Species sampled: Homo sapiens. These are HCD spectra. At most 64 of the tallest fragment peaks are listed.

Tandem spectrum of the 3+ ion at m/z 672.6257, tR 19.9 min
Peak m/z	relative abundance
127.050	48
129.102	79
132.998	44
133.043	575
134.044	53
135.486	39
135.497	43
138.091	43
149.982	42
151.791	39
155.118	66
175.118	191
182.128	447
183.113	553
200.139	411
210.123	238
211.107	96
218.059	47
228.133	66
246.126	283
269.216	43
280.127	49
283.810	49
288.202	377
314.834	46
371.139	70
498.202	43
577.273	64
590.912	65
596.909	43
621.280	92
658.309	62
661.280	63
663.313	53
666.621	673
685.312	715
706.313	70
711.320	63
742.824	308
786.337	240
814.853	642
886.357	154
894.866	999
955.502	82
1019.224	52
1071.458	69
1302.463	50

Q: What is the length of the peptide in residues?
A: A total of 17 residues.

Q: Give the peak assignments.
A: y1 +R 175.118; y2 +L 288.202; y4 +C[+57.0215]E 577.273; y5 +E 706.313; y9^2 621.280; y11^2 +GA 685.312; y12^2 +D 742.824; y13^2 +S 786.337; y14^2 +G 814.853; y15^2 +C[+57.0215] 894.866; y15^3 596.909; b2 +QV 228.133; y15-NH3^2 886.357; b2-H2O 210.123; b2-NH3 211.107; b3-NH3 371.139; a2 200.139; prec-H2O^3 666.621; internal-C[+57.0215]G 218.059; immonium C(cam) 133.043; immonium C(cam) isotope 134.044

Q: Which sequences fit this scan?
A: QVC[+57.0215]GSDGATYRDEC[+57.0215]ELR
Confidence in the match: 0.99